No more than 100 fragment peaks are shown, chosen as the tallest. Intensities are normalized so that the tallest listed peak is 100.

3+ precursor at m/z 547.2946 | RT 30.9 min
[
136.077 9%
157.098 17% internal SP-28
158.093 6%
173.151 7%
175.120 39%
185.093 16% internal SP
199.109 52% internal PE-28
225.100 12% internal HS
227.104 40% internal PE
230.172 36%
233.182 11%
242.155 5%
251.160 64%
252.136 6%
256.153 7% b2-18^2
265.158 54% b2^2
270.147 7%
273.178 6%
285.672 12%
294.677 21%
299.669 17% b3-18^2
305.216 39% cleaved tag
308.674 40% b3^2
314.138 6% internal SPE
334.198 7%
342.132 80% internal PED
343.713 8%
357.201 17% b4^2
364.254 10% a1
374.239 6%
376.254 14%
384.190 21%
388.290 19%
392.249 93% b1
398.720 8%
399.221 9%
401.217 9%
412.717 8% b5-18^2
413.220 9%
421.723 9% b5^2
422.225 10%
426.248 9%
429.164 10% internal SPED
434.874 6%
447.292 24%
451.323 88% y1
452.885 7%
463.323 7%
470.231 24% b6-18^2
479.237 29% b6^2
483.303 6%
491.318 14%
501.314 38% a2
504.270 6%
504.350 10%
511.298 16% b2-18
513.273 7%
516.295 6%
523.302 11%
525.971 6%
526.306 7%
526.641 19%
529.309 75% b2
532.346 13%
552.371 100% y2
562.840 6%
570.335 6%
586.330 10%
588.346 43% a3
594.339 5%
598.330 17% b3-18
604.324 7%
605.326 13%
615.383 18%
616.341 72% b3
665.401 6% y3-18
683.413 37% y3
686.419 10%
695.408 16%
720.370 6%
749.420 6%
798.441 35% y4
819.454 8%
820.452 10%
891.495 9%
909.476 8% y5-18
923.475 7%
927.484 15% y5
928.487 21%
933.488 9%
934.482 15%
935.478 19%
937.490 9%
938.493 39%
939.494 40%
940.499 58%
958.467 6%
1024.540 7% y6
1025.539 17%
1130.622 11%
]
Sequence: (tmtpro)-SHSPEDMTK(tmtpro) [0.99]
Error: +5.3 ppm | Backbone bonds with an ion: 8 of 8 | Order not fixed by the main ion series: none

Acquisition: Sample from Mus musculus. Experimental condition: run type: fraction series; material: cerebellum; fraction: 54. Proteins were proteolysed with trypsin. Recorded with HCD fragmentation (instrument: Orbitrap Exploris 480).